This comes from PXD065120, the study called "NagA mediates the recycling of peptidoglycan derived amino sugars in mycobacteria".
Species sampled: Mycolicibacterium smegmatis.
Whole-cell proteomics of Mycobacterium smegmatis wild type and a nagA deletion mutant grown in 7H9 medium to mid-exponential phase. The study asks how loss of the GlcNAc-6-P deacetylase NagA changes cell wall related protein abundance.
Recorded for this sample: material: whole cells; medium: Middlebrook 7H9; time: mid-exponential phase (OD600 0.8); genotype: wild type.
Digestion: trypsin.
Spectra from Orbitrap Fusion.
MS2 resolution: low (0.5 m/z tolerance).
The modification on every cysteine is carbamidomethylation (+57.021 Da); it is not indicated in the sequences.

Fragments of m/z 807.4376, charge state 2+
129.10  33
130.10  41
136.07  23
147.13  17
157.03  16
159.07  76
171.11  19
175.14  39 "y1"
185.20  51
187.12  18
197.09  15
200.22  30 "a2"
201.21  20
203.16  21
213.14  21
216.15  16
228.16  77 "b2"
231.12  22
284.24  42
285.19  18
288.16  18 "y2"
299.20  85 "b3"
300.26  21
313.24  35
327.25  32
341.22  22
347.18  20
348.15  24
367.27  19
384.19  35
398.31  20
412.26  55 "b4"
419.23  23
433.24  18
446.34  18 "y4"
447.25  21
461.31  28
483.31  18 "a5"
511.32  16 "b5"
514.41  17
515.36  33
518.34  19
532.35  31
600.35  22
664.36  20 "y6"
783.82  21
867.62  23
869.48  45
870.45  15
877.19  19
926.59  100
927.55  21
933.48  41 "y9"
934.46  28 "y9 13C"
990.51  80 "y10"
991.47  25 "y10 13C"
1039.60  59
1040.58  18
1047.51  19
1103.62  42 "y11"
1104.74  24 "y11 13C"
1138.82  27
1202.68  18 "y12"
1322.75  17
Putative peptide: VQALVLGPGDM[Oxidation]AASLR (99%)
Mods: oxidation on M11; Mass error: -0.0 ppm; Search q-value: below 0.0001; Observed mass: 1612.861 Da; Stretches of unproven order: V1-Q2, P8-D10, M11-A12, A13-S14